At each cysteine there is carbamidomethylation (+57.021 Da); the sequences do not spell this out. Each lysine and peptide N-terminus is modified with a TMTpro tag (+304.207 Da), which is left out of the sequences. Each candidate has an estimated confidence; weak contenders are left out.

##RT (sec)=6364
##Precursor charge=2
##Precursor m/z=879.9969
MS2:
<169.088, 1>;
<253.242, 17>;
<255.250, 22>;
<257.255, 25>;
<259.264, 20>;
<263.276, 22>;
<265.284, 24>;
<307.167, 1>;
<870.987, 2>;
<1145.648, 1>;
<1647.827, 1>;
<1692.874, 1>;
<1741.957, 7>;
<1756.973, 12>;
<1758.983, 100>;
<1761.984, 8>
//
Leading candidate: VSEDLNQAFK [0.60]; something unlisted [0.40]
Neutral mass: 1757.979 Da
Annotated peaks:
mz,ion
870.987,precursor-H2O++
1758.983,precursor

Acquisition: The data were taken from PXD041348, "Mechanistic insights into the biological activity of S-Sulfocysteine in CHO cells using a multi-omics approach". The sample was sourced from Cricetulus griseus. Recorded for this sample: run type: fraction series; strain: CHO-K1 GS; material: cells; extract: tryptic peptides, high pH reversed-phase fraction; fraction: fraction 2. For digestion, trypsin was used. Recorded on timsTOF Pro.